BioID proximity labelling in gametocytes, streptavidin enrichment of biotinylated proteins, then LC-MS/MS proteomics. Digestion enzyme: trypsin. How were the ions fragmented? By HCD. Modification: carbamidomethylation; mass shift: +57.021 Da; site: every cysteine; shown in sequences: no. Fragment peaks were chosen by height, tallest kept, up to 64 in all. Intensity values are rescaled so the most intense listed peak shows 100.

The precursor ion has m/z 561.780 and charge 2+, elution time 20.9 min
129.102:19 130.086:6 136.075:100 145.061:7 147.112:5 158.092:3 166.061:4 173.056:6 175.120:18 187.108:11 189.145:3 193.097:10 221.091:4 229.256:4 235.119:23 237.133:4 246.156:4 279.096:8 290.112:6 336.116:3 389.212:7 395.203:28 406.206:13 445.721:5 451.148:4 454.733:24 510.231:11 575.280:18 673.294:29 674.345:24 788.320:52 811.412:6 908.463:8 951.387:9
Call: DVPHVADVDR
Probability correct: 99%
PTMs: none
Elemental formula: C47H75N15O17
Explained intensity: 28%
Bonds covered: 6 of 9
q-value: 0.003
Observed mass: 1121.545 Da
Matched peaks:
* 158.09 = y1-NH3
* 175.12 = y1
* 187.11 = a2
* 389.21 = y3
* 406.21 = y7++
* 445.72 = y8-H2O++
* 454.73 = y8++
* 575.28 = y5
* 674.35 = y6
* 811.41 = y7
* 908.46 = y8